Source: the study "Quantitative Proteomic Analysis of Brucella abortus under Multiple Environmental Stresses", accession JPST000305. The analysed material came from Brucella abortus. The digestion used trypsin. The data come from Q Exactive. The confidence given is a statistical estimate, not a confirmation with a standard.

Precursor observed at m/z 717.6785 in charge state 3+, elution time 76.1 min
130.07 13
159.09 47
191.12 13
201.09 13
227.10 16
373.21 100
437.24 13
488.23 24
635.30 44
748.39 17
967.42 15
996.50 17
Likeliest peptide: EALGTDTIDSWDVLFDPEK
Reliability: probable, 90%
Modified residues: none
Chemical formula: C96H143N21O35
Error: +3.8 ppm
Explained intensity: 79%
Backbone bonds with an ion: 5 of 18
Protein: Putrescine-binding periplasmic protein (BruAb1_1599, Q57BR1)
Location: 148-166
Neutral mass: 2150.014 Da
Fragment ions: 159.09 W immonium, 201.09 b2+, 227.10 int(PE), 373.21 y3+, 488.23 y4+, 635.30 y5+, 748.39 y6+